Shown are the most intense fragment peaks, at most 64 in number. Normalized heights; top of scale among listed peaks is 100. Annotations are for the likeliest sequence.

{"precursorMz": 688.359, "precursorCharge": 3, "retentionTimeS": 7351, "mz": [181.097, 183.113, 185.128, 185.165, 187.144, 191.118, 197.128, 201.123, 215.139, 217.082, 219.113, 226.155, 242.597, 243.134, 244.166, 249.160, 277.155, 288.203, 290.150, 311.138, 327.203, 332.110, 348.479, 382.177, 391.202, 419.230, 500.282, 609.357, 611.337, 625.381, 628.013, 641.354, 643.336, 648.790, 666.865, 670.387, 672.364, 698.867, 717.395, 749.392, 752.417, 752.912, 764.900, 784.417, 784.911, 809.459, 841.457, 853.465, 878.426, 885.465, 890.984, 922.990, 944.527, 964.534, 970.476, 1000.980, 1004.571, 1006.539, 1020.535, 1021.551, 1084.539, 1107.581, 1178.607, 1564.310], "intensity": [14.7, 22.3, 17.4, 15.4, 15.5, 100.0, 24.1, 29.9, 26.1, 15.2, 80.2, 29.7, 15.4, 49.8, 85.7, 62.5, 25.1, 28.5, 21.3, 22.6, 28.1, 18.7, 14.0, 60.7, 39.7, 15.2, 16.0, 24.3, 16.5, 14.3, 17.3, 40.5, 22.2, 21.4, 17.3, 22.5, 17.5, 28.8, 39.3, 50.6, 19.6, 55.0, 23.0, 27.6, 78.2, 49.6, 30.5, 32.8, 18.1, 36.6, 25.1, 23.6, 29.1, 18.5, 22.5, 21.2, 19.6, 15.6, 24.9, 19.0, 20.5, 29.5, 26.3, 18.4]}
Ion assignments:
a2	191.12
y2	244.17
b2	219.11
y15 2+	784.91
b3	382.18
y15-CH4SO 2+	752.91
y14 2+	749.39
y16-CH4SO 2+	809.46
y12 2+	641.35
y3	391.20
y14-CH4SO 2+	717.40
y16 2+	841.46
y2-H2O	226.16
y13 2+	698.87
y3-CH4SO	327.20
y17-CH4SO 2+	890.98
y12-CH4SO 2+	609.36
y17 2+	922.99
y13-CH4SO 2+	666.87
Proposed peptide: AFYLATN[+0.9840]GRPGPVLVDM[+15.9949]PK
Reliability: 90%
Mods: deamidation on N7 and oxidation on M17 | Molecular formula: C94H147N23O27S | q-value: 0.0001 | Species: Chlorobaculum tepidum | Precursor neutral mass: 2062.055 Da | Stretches of unproven order: A1-F2, G8-D16, P18-K19

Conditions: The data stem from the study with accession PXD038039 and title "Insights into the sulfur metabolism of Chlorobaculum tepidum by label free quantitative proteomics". Material from Chlorobaculum tepidum TLS was analysed. Conditions of this sample: material: whole cell lysate; time: 20 hours post incubation. The proteins had been digested by trypsin. Acquired with HCD fragmentation.